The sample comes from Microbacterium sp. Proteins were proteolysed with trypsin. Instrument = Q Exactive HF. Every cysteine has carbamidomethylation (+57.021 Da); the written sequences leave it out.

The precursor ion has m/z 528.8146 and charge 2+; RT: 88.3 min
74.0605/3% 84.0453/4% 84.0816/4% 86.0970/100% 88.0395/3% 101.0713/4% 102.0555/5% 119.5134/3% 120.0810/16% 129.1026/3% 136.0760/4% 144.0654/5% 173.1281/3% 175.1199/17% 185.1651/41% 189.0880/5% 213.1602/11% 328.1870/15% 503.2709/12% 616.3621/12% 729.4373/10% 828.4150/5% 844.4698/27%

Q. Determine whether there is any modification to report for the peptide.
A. No reportable modification.

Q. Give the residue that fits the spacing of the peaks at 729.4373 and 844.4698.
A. The match is aspartate (D): gap 115.0325, residue mass 115.0269.

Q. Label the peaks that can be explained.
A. 175.1199 is y1 +R | 503.2709 is y4 +AAW | 616.3621 is y5 +I | 729.4373 is y6 +L | 844.4698 is y7 +D | 213.1602 is b2 +VI | 328.1870 is b3 +D | 185.1651 is a2 | 86.0970 is L/I immonium | 88.0395 is D immonium

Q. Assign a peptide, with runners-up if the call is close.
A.
* VIDLIAAWR	near certain, 99%

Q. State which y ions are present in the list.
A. y1, y4, y5, y6 and y7.

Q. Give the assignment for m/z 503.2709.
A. m/z 503.2709, ion y4, the last 4 residues (AAWR), charge 1+.